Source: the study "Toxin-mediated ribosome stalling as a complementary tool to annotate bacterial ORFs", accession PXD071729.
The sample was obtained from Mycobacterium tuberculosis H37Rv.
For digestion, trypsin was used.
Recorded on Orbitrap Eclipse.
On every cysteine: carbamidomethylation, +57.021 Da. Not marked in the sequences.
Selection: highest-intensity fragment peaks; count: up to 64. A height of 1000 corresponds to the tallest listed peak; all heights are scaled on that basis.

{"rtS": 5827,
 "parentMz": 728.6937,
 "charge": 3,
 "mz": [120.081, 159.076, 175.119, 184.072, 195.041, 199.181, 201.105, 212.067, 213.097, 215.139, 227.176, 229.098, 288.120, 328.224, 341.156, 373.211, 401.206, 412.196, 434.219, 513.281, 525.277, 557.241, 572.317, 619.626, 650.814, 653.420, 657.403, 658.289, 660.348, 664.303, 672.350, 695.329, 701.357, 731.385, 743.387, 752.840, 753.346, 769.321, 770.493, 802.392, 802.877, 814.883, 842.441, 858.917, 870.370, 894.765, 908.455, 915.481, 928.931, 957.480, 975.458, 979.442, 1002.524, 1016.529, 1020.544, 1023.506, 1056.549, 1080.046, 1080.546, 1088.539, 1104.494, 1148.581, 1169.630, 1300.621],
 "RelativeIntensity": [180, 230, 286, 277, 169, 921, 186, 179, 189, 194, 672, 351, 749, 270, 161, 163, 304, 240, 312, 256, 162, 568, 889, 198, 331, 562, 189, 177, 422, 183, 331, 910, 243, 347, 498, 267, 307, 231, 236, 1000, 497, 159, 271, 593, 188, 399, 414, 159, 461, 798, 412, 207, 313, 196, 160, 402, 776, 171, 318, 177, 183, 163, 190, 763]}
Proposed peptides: {"LLTPMVNDPDLDEAFSHAAK": "90%"}
PTMs: none; Chemical formula: C96H150N24O32S; Explained intensity: 27%; Backbone bonds with an ion: 9 of 19; Order not shown by the fragments: P4-M5, V6-D8, P9-D10, D12-E13, S16-K20
Ion assignments:
ion	m/z
y5	513.28
y6 +F	660.35
y7 +A	731.39
y9 +DE	975.46
y10 +L	1088.54
y12 +PD	1300.62
y12^2+	650.81
y15^2+ +VND	814.88
y17^2+ +PM	928.93
y17^3+	619.63
b2 +LL	227.18
b3 +T	328.22
a2	199.18
int(PMVND)	557.24
F immonium	120.08
Further peaks fit a co-eluting peptide: TGEIVDVAFLAQHG, charge 2, m/z 728.88; its peaks: b2 159.08, y2 213.10, b3 288.12, y3 341.16, b4 401.21, y4 412.20, y5 525.28, y6 672.35, y7 743.39, y9 957.48, y10 1056.55, y11 1169.63